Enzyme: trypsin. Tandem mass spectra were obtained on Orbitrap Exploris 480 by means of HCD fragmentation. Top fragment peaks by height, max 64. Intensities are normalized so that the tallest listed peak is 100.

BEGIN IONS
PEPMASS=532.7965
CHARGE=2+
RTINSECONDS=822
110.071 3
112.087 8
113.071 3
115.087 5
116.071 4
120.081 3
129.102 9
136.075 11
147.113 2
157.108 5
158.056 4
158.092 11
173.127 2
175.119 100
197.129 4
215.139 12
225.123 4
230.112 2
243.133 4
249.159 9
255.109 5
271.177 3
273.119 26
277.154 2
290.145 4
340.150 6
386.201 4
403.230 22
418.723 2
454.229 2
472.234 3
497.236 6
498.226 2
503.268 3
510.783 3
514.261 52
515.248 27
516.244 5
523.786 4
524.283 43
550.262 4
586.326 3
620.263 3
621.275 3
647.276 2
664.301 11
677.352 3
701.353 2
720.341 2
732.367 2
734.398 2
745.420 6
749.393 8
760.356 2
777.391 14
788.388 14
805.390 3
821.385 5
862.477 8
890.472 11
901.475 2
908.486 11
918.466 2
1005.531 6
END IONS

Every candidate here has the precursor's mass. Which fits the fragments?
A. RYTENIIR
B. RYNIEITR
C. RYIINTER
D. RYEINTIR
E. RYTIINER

Option A. b and y ions matched to peaks: 7 for A, 4 for B, 4 for C, 5 for D and 4 for E.

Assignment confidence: confident
Peaks accounted for:
175.119: y(1)
745.420: y(6)
908.486: y(7)
550.262: b(4)
664.301: b(5)
777.391: b(6)
890.472: b(7)
157.108: y(1)-H2O
158.092: y(1)-NH3
271.177: y(2)-NH3
647.276: b(5)-NH3
760.356: b(6)-NH3
749.393: a(6)
862.477: a(7)
523.786: p-H2O 2+
524.283: p-NH3 2+
112.087: immonium R-NH3
136.075: immonium Y